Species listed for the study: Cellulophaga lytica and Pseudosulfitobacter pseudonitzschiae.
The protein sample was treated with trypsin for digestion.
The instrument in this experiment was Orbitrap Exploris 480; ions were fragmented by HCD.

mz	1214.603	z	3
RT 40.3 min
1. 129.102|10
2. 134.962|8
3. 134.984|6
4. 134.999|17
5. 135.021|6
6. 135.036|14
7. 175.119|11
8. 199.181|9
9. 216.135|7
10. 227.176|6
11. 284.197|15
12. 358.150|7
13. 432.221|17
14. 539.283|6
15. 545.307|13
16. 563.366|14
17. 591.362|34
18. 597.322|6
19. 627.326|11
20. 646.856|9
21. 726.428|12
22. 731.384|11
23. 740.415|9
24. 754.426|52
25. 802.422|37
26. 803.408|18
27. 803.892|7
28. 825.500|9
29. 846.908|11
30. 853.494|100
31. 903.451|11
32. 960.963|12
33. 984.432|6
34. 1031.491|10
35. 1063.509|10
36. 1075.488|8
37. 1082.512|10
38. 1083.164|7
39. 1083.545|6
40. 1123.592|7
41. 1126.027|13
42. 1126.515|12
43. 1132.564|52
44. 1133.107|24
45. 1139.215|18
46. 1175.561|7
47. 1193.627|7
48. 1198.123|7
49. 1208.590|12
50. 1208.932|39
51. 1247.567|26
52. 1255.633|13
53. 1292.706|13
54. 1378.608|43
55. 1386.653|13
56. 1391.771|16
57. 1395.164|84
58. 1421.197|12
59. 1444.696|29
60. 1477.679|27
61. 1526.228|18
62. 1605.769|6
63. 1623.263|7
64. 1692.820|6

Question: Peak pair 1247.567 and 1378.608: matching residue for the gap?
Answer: Taking the difference yields 131.041, in agreement with methionine (M), residue mass 131.040.

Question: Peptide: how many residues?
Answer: It has 32 residues.

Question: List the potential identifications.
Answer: {"IIGLGHYVPENVVTNDDLSKVMDTNDAWIQER": "99%"}

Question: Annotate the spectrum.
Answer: 853.494: b8; 1395.164: y24++; 754.426: b7; 1378.608: y11; 1208.932: parent-NH3+++; 802.422: y6; 591.362: b6; 1444.696: y25++; 1477.679: y12; 1247.567: y10; 1139.215: y30+++; 1526.228: y26++; 432.221: y3; 1391.771: b13; 284.197: b3; 563.366: a6; 1255.633: b23++; 1386.653: y24-NH3++; 545.307: y4; 1292.706: b12; 1126.027: y19++; 726.428: a7; 960.963: y16++; 1208.590: parent-H2O+++; 731.384: y5; 175.119: y1; 903.451: y15++; 846.908: y14++; 1031.491: y8; 646.856: b12++; 825.500: a8; 199.181: a2; 1075.488: y18++; 1623.263: y28++; 1175.561: y20++; 1123.592: b21-H2O++; 1193.627: b11; 1198.123: b22++; 358.150: internal GHY; 216.135: internal SK; 597.322: b11++; 1605.769: y13; 539.283: internal PENVV; 1692.820: y14; 227.176: b2